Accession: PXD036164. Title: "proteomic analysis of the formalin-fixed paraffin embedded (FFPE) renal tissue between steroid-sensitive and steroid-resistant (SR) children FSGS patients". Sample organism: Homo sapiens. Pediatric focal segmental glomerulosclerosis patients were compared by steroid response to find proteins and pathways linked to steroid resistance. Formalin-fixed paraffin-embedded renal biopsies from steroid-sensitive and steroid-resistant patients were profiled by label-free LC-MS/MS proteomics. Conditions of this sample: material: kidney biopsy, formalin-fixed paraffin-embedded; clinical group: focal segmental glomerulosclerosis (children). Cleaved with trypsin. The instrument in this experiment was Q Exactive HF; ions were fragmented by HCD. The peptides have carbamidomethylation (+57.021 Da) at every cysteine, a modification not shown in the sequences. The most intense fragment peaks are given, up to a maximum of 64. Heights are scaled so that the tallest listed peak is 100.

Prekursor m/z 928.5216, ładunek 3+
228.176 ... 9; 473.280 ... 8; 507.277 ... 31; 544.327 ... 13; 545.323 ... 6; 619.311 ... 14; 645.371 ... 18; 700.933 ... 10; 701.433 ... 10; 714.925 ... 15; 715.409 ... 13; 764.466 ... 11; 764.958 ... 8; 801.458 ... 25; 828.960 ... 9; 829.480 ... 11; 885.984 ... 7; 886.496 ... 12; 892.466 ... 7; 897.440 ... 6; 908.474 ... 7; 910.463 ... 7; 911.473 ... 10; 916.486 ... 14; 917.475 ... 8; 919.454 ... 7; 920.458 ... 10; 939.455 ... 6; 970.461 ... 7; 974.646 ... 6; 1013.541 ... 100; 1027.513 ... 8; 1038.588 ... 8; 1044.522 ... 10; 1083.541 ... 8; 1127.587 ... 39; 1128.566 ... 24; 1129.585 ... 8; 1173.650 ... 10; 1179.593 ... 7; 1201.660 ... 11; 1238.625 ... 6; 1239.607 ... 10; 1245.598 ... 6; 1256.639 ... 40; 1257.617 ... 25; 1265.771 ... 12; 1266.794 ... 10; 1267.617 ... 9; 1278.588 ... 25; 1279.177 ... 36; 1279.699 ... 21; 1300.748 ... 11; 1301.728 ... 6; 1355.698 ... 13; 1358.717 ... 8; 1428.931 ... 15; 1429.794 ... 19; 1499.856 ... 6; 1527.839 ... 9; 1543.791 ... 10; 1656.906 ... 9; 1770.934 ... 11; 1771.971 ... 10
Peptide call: VKPIRPIGIFSGYVENPDK[Formyl]TAANIR (prob. 0.40); or something else (prob. 0.60)
Measured neutral mass: 2782.543 Da
Fragment matches:
228.176 ... 9 (?); 473.280 ... 8 (y4); 507.277 ... 31 (y9++); 544.327 ... 13 (y5); 545.323 ... 6 (?); 619.311 ... 14 (?); 645.371 ... 18 (y6); 700.933 ... 10 (?); 701.433 ... 10 (?); 714.925 ... 15 (b13++); 715.409 ... 13 (?); 764.466 ... 11 (b14++); 764.958 ... 8 (?); 801.458 ... 25 (y7); 828.960 ... 9 (?); 829.480 ... 11 (?); 885.984 ... 7 (b16++); 886.496 ... 12 (?); 892.466 ... 7 (?); 897.440 ... 6 (?); 908.474 ... 7 (?); 910.463 ... 7 (?); 911.473 ... 10 (?); 916.486 ... 14 (y8); 917.475 ... 8 (?); 919.454 ... 7 (?); 920.458 ... 10 (?); 939.455 ... 6 (?); 970.461 ... 7 (?); 974.646 ... 6 (b9); 1013.541 ... 100 (y9); 1027.513 ... 8 (?); 1038.588 ... 8 (?); 1044.522 ... 10 (?); 1083.541 ... 8 (?); 1127.587 ... 39 (y10); 1128.566 ... 24 (?); 1129.585 ... 8 (?); 1173.650 ... 10 (?); 1179.593 ... 7 (?); 1201.660 ... 11 (?); 1238.625 ... 6 (y11-H2O); 1239.607 ... 10 (y11-NH3); 1245.598 ... 6 (?); 1256.639 ... 40 (y11); 1257.617 ... 25 (?); 1265.771 ... 12 (b12); 1266.794 ... 10 (?); 1267.617 ... 9 (?); 1278.588 ... 25 (?); 1279.177 ... 36 (?); 1279.699 ... 21 (?); 1300.748 ... 11 (?); 1301.728 ... 6 (?); 1355.698 ... 13 (y12); 1358.717 ... 8 (?); 1428.931 ... 15 (?); 1429.794 ... 19 (?); 1499.856 ... 6 (?); 1527.839 ... 9 (?); 1543.791 ... 10 (?); 1656.906 ... 9 (?); 1770.934 ... 11 (?); 1771.971 ... 10 (?)